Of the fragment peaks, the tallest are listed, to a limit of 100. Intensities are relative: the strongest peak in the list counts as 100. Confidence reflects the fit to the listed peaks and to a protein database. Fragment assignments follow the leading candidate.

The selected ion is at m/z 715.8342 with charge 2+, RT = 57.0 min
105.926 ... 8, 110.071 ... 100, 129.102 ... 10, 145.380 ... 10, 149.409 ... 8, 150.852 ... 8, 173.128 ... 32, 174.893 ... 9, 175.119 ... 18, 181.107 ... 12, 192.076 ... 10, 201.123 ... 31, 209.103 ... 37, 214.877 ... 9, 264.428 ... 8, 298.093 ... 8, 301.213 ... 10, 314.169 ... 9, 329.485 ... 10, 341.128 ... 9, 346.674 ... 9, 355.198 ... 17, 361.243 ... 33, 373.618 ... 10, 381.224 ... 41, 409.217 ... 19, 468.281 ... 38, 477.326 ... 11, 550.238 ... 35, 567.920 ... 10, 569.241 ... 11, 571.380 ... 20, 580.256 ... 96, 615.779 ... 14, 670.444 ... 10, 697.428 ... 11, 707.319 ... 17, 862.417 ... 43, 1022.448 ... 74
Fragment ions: 110.071 H immonium, 173.128 a2, 175.119 y1, 181.107 int AH-28, 201.123 b2, 209.103 int AH, 298.093 int HC[+57.0215], 381.224 a4, 409.217 b4, 550.238 y4, 580.256 y9^2, 615.779 y10^2, 707.319 parent-17^2, 862.417 y7, 1022.448 y8
Best match: SLAHC[+57.0215]VNVSQC[+57.0215]R 0.99
Modifications: carbamidomethylation on C5 and carbamidomethylation on C11; Molecular formula: C56H95N21O19S2; Calculated monoisotopic mass: 1429.6555 Da; Matched intensity: 66%; Bonds covered: 6 of 11; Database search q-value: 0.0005; Source protein: long-chain-fatty-acid--CoA ligase (TRIADDRAFT_21641, B3RNU9); Protein positions: 175-186; Order taken from the database: S1-L2, V6-V8, S9-C11

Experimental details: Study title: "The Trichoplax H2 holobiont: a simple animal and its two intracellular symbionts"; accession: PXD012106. organism=Trichoplax sp. H2. Sample conditions: material: whole animals. Digestion protease: trypsin. Instrument: Q Exactive; fragmentation: HCD.